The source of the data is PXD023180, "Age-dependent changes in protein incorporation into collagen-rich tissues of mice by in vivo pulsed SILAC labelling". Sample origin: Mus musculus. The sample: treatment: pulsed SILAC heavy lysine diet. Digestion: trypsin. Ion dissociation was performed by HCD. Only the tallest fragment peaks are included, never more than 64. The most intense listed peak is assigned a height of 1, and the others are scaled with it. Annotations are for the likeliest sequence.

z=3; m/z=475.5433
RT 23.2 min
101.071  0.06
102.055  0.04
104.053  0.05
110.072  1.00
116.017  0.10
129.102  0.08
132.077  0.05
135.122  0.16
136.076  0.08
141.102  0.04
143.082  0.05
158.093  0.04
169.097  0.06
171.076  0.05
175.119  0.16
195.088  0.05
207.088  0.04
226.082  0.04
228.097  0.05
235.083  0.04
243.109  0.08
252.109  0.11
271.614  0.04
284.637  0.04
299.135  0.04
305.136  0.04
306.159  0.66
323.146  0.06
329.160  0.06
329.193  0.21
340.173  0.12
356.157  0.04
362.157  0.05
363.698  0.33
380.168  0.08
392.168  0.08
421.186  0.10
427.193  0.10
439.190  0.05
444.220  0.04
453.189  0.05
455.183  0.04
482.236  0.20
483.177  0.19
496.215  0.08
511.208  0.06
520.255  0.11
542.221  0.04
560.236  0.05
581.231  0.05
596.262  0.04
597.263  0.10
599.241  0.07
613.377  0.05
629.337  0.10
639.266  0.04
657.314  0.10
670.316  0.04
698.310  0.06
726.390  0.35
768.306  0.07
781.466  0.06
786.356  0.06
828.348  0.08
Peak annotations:
m/z 175.119: y1
m/z 306.159: y2
m/z 421.186: y3
m/z 520.255: y4
m/z 657.314: y5
m/z 329.160: y5^2
m/z 786.356: y6
m/z 252.109: b2
m/z 380.168: b3
m/z 511.208: b4
m/z 639.266: b5
m/z 768.306: b6
m/z 453.189: b7^2
m/z 560.236: b9^2
m/z 158.093: y1-NH3
m/z 235.083: b2-NH3
m/z 362.157: b3-H2O
m/z 243.109: internal-NQ
m/z 101.071: imm. Q
m/z 102.055: imm. E
m/z 104.053: imm. M
m/z 110.072: imm. H
Proposed sequence: HNQMQEHVDMR
Posterior probability: 99%
Not ruled out: none close
Mods: none
Formula: C56H89N21O19S2
Calculated mass: 1423.6085 Da
Share of listed intensity explained: 46%
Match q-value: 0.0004
From protein: Collagen alpha-1(VI) chain (Col6a1, Q04857)
Location: 666-676
Precursor neutral mass: 1423.608 Da
Cleavage: one end was not made by the enzyme
Residues whose order the peaks leave open: H1-N2